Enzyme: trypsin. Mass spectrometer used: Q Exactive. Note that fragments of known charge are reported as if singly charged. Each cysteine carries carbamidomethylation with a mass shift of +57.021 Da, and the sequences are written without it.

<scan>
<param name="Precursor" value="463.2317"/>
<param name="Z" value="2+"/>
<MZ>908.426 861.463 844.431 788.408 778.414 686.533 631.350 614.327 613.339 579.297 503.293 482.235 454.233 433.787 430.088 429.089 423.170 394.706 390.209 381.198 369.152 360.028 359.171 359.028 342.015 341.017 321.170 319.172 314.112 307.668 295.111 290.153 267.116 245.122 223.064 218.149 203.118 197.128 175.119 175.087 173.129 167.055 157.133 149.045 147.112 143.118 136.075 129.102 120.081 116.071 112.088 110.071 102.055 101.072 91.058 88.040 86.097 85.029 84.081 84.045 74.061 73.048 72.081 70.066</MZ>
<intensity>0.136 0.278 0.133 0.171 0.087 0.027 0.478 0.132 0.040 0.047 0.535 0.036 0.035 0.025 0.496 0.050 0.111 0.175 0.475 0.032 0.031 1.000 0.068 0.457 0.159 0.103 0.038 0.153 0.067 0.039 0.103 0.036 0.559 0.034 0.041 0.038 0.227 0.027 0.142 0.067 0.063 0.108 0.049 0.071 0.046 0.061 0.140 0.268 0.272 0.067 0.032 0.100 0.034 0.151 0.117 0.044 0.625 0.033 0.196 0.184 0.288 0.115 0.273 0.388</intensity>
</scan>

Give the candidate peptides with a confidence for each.
1. M(+15.99)FQLAGSR, probability 99%

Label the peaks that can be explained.
imm Q-17: 84.045
imm L/I: 86.097
imm Q: 101.072
imm R-17: 112.088
imm F: 120.081
y1: 175.119
y2-17: 245.122
a2: 267.116
b2: 295.111
y6-17^2: 307.668
y3: 319.172
b3-64: 359.171
y7-17^2: 381.198
y4: 390.209
b3: 423.170
y5: 503.293
y6-18: 613.339
y6-17: 614.327
y6: 631.350
y7: 778.414